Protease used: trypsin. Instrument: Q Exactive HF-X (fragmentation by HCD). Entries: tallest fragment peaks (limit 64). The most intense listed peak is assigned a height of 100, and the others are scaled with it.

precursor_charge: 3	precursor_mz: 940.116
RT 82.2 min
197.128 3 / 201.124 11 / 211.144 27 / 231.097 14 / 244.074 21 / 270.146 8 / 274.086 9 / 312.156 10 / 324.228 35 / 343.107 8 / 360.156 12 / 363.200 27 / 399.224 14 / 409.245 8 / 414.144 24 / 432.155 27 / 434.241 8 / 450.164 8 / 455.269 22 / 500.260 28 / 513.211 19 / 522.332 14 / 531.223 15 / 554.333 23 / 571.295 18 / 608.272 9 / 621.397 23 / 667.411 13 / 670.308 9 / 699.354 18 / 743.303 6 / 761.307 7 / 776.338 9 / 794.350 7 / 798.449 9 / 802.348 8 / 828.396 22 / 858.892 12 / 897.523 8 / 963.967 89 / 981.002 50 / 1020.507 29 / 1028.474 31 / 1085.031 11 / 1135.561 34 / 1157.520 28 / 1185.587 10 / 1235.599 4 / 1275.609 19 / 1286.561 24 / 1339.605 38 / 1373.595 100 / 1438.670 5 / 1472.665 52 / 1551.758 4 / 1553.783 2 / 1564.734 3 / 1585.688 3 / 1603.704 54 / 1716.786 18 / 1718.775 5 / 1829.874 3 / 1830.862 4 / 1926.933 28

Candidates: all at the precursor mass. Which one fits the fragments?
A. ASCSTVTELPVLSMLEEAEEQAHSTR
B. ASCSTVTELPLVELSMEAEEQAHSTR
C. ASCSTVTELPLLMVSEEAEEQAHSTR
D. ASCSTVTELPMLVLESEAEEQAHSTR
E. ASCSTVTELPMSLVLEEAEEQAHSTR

C (ASCSTVTELPLLMVSEEAEEQAHSTR). The counts of b and y ions that match are 16 for A, 17 for B, 21 for C, 16 for D and 16 for E.

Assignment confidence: firm, 99%
Explained peaks:
* 201.124 = int(TV)
* 211.144 = int(LP)
* 231.097 = int(TE)
* 244.074 = b3-H2O
* 324.228 = int(LPL)
* 363.200 = y3
* 432.155 = b5-H2O
* 450.164 = b5
* 455.269 = int(PLLM)
* 500.260 = y4
* 531.223 = b6-H2O
* 571.295 = y5
* 699.354 = y6
* 761.307 = b8-H2O
* 802.348 = y14²⁺
* 828.396 = y7
* 858.892 = y15²⁺
* 963.967 = y17²⁺
* 1020.507 = y18²⁺
* 1028.474 = y9
* 1085.031 = y19²⁺
* 1135.561 = y20²⁺
* 1157.520 = y10
* 1286.561 = y11
* 1373.595 = y12
* 1472.665 = y13
* 1585.688 = y14-H2O
* 1603.704 = y14
* 1716.786 = y15
* 1829.874 = y16
* 1926.933 = y17